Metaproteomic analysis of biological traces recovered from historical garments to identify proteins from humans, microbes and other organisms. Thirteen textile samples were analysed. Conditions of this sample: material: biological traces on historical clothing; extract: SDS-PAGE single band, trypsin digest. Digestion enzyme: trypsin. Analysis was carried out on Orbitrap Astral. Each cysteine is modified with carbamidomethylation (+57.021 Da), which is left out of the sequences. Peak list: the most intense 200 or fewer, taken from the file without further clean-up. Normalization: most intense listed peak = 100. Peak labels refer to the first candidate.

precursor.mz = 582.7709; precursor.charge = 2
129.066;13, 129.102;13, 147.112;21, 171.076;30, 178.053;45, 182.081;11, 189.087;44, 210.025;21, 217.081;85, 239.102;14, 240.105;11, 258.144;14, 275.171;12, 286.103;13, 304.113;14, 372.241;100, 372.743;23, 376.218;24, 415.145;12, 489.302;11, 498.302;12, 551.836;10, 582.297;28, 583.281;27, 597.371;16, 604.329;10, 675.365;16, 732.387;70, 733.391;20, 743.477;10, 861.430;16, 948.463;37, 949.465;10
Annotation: 147.112 is y1 +K, 275.171 is y2 +Q, 376.218 is y3 +T, 489.302 is y4 +L, 604.329 is y5 +D, 675.365 is y6 +A, 732.387 is y7 +G, 861.430 is y8 +E, 948.463 is y9 +S, 217.081 is b2 +TD, 304.113 is b3 +S, 129.102 is y1-H2O, 258.144 is y2-NH3, 286.103 is b3-H2O, 415.145 is b4-H2O, 189.087 is a2, 129.066 is internal GA, 733.391 is y7+i, 949.465 is y9+i
Call: TDSEGADLTQK
Match probability: 99%
Lower-ranked matches: n/a
Mods: none
Chemical formula: C46H77N13O22
Calculated monoisotopic mass: 1163.5306 Da
Precursor mass error: -2.9 ppm
Intensity explained: 56%
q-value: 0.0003
Neutral mass: 1163.527 Da
Order not shown by the fragments: T1-D2